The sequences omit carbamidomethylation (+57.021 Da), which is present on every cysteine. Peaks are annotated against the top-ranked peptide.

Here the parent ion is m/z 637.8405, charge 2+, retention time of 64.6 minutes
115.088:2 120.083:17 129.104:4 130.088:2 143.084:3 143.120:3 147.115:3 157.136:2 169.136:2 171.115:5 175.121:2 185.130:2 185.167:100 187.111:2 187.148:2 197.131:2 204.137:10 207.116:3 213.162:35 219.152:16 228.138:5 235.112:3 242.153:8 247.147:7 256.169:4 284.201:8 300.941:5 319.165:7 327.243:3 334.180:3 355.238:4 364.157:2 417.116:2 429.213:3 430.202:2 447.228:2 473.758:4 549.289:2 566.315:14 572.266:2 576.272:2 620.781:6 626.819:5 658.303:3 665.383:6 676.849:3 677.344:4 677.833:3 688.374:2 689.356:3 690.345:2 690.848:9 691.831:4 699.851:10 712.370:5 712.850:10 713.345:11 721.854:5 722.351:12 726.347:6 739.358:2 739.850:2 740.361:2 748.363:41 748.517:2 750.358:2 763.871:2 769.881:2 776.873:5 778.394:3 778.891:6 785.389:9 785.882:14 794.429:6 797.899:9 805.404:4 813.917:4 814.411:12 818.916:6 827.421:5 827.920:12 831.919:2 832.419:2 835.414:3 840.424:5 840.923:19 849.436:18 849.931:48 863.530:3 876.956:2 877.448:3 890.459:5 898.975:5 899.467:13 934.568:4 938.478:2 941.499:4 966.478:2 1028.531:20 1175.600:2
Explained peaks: Imm-F (120.083), y1 (175.121), a2 (219.152), b2 (247.147), b3 (334.180), y4-NH3 (549.289), y4 (566.315), y5 (665.383), y6 (794.429), y7 (941.499), y8 (1028.531), y9 (1175.600)
Match: VFSFEVPFFR, 0.90
PTMs: none; Formula: C65H87N13O14; Mass error: +13.2 ppm; Intensity explained: 13%; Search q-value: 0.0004; Protein match: Folate family ECF transporter S component (RAK27_09620, A0AAW9K683); Location: 27-36; Order not fixed by the main ion series: P7-F9

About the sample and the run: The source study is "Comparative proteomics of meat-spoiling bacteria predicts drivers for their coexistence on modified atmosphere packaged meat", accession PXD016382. The protease used was trypsin. The instrument was Q Exactive HF-X, and the fragmentation method was HCD.